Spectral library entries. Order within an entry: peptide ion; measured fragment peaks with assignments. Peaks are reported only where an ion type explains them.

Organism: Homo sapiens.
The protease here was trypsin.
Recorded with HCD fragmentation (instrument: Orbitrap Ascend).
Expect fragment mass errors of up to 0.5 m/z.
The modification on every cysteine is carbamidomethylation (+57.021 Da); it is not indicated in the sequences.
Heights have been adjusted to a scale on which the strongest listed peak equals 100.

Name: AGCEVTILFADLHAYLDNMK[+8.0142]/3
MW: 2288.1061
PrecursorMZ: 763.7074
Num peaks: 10
155.14 84 y1
261.16 68 a3
289.02 59 b3
723.52 82 y12(2+)
731.40 60 b7
779.98 100 y13(2+)
836.50 70 y14(2+)
862.49 63 y7
886.97 87 y15(2+)
999.54 68 y8
Estimated confidence: secure

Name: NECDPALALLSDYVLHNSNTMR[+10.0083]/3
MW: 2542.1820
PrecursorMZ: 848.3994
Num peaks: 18
185.09 48 y1
216.01 41 a2
226.12 33 b2-H2O
514.22 38 y4-NH3
723.59 58 y12(2+)
732.37 45 y6
767.62 34 y20(3+)
780.39 42 y13(2+)
781.40 74 b14(2+)
837.27 45 y14(2+)
869.46 70 y7
872.50 61 y15(2+)
964.61 41 y17(2+)
982.52 69 y8
983.68 39 y8+i
1012.99 100 y18(2+)
1446.62 78 y12
1559.70 50 y13
Estimated confidence: secure

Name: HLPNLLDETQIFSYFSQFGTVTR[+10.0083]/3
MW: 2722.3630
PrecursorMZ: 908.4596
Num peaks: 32
185.12 19 y1
233.14 16 b2-H2O
251.17 27 b2
286.10 17 y2
385.20 15 y3
466.98 15 b8(2+)
486.34 18 y4
517.18 33 b9(2+)
543.31 43 y5
575.32 32 b5
581.42 23 b10(2+)
672.40 15 y6-H2O
688.46 51 b6
689.42 19 b6+i
690.48 72 y6
801.46 17 y7-NH3
803.42 31 b7
818.49 42 y7
905.52 100 y8
932.48 29 b8
1033.43 20 b9
1052.55 78 y9
1143.60 23 b10-H2O
1161.59 91 b10
1215.61 39 y10
1274.63 30 b11
1275.71 20 b11+i
1302.61 52 y11
1303.73 25 y11+i
1421.70 17 b12
1449.75 63 y12
1562.78 17 y13
Estimated confidence: secure